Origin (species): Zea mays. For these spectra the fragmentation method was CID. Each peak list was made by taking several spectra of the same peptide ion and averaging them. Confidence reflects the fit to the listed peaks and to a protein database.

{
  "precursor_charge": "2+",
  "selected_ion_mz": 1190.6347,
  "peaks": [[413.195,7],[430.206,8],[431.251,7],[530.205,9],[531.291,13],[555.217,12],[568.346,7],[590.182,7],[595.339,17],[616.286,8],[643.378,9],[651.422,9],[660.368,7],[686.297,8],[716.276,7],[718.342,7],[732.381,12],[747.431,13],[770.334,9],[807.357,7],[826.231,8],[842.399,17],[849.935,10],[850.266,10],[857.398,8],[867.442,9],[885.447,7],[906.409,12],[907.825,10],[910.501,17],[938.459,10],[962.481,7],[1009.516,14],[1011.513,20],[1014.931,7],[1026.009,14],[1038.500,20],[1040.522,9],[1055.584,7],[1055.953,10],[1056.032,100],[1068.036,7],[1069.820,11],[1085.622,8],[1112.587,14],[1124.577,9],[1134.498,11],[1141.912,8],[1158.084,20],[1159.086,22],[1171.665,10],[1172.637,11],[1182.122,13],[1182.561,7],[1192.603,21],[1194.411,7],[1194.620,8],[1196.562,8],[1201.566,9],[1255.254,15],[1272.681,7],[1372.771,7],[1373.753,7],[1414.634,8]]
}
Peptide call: GVIPDLSC(cam)PVALFTYYNPILK
ID confidence: 0.90
Chemical formula: C113H174N24O30S
Ions assigned:
mz,ion
413.195,internal PDLS
595.339,b6+
747.431,y6+
842.399,b8+
849.935,y14++
910.501,y7+
1011.513,y8+
1038.500,b10+
1056.032,y18++
1112.587,y19++
1182.122,p-NH3++